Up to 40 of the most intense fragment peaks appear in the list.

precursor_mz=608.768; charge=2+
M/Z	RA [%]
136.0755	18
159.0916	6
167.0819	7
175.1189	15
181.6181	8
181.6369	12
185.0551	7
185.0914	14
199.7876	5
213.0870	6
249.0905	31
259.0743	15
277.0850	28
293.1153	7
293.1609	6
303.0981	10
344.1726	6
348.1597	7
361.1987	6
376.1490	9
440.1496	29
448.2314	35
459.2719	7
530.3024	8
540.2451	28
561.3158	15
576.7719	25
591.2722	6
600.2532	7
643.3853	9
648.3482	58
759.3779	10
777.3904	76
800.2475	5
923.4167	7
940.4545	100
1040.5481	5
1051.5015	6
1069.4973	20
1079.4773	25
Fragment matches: 175.1189 (y_1); 361.1987 (y_2); 448.2314 (y_3); 561.3158 (y_4); 648.3482 (y_5); 777.3904 (y_6); 940.4545 (y_7); 1069.4973 (y_8); 277.0850 (b_2); 440.1496 (b_3); 344.1726 (y_2-NH3); 759.3779 (y_6-H2O); 213.0870 (b_2-CH4SO); 259.0743 (b_2-H2O); 376.1490 (b_3-CH4SO); 249.0905 (a_2); 576.7719 (precursor-CH4SO++); 600.2532 (precursor-NH3++); 293.1153 (int EY); 136.0755 (imm Y); 159.0916 (imm W)
Match: M[Oxidation]EYESISWR
Confidence: 0.99
Other possibilities: none in contention
Mods: oxidation on M1; Molecular formula: C53H77N13O18S; Calculated monoisotopic mass: 1215.5230 Da; Explained intensity: 74%; Bond coverage: 8 of 8; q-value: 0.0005

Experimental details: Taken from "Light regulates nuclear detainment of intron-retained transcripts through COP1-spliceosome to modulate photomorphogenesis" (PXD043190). Material from Arabidopsis thaliana was analysed. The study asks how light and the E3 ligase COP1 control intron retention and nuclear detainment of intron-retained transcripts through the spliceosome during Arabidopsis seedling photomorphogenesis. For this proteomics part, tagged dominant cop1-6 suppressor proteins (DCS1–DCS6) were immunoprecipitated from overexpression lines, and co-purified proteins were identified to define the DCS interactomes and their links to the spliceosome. Recorded for this sample: genotype: DCS3 overexpression (HA tag); treatment: immunoprecipitation bait DCS3 (HA tag). Peptides were produced with trypsin as the protease. The measurements used Orbitrap Fusion as the mass spectrometer and HCD for fragmentation.